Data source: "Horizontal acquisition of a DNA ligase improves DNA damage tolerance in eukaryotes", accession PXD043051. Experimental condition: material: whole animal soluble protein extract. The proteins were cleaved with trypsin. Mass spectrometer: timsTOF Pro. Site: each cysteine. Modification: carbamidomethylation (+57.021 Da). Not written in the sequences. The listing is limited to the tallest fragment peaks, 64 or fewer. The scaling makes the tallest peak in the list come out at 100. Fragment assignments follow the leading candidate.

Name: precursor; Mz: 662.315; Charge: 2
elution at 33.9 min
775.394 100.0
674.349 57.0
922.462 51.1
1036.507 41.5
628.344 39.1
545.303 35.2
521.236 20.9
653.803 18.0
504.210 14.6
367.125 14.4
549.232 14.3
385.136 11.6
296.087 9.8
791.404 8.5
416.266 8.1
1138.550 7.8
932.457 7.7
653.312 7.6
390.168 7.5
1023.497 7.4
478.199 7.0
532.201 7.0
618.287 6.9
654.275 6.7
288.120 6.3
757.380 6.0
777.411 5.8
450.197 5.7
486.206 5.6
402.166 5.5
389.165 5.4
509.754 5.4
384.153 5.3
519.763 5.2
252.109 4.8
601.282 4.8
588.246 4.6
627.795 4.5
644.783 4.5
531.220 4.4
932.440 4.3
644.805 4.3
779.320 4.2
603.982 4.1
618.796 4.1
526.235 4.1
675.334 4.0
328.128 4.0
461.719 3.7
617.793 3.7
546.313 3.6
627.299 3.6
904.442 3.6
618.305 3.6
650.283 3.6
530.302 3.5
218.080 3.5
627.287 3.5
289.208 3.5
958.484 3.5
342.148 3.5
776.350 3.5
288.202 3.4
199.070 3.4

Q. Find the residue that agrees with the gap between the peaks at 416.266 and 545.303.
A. Taking the difference yields 129.037, in agreement with glutamate (E), residue mass 129.043.

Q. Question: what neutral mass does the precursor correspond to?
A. Multiplying (m/z − 1.00728) by 2 gives a neutral mass of 1322.615 Da.

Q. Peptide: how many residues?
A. It contains 11 residues.

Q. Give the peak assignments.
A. 288.202 y2, 416.266 y3, 545.303 y4, 674.349 y5, 775.394 y6, 922.462 y7, 1138.550 y9, 402.166 b4, 549.232 b5, 650.283 b6, 779.320 b7, 757.380 y6-H2O, 904.442 y7-H2O, 617.793 y10-H2O^2, 618.287 y10-NH3^2, 384.153 b4-H2O, 385.136 b4-NH3, 531.220 b5-H2O, 532.201 b5-NH3, 521.236 a5, 653.312 prec-H2O^2, 653.803 prec-NH3^2

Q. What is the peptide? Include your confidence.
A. ANTDFTEEQIR [99%]

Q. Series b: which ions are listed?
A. b4, b5, b6 and b7.